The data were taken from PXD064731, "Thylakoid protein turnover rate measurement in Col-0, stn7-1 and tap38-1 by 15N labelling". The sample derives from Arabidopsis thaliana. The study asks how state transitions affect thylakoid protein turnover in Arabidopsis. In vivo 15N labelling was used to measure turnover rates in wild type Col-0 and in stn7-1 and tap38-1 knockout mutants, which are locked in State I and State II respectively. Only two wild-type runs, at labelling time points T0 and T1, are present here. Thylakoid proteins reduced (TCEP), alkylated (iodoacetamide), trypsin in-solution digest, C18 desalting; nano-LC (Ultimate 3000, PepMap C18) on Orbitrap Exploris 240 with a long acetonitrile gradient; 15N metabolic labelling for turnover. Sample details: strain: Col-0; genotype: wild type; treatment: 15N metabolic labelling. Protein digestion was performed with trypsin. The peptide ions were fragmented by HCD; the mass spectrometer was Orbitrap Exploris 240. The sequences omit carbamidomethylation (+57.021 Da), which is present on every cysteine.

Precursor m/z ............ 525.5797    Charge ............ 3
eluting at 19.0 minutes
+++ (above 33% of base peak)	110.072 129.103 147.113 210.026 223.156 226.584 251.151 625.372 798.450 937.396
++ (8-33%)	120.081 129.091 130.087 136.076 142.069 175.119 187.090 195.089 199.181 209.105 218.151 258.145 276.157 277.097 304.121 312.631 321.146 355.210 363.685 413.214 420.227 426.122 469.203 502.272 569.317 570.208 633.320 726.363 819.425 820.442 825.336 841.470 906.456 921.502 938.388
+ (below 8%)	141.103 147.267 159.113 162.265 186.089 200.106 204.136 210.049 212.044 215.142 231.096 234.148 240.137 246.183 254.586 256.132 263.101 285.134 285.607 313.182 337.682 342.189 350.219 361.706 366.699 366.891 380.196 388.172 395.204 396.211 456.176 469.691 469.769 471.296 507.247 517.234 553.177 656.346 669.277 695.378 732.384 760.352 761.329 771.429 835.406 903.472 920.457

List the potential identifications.
GHM[+15.9949]NNVSSVMFHAK, probability 99%

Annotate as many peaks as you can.
- y1-H2O, 129.103
- Imm-H, 110.072
- y1, 147.113
- y8, 906.456
- b5, 570.208
- y5, 633.320
- y1-NH3, 130.087
- Imm-F, 120.081
- y7, 819.425
- b2, 195.089
- b5-NH3++, 277.097
- y3, 355.210
- y2, 218.151
- y4, 502.272
- b8-H2O, 825.336
- b6, 669.277
- y6, 732.384
- b5++, 285.607
- b5-NH3, 553.177
- y6++, 366.699
Probable second peptide in the scan: RGQINSFGDKPGGLK, 3+, precursor 525.29. Ions: b3 342.189, y5 471.296, b5 569.317, b6 656.346